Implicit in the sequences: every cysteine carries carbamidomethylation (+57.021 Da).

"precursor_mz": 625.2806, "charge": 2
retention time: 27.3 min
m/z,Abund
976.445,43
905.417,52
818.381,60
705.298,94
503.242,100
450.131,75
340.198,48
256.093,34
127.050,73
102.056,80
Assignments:
503.242  y4
705.298  y6
818.381  y7
905.417  y8
976.445  y9
127.050  b2-H2O
256.093  b3-H2O
102.056  imm. E
Proposed sequence: GSEASLSDCPAR
Estimated confidence: 0.90
Elemental formula: C48H80N16O21S
Precursor error: +4.9 ppm
Share of listed intensity explained: 81%
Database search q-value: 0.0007
Protein match: Soluble scavenger receptor cysteine-rich domain-containing protein SSC5D (SSC5D, A0A9L0TGE4)
Protein positions: 835-846
Observed mass: 1248.547 Da

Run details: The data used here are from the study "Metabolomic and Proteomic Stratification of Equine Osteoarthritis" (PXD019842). The sample was sourced from Equus caballus. The sample: material: synovial fluid; extract: ProteoMiner depleted. Proteins were cut into peptides with trypsin. MS/MS acquired on Q Exactive.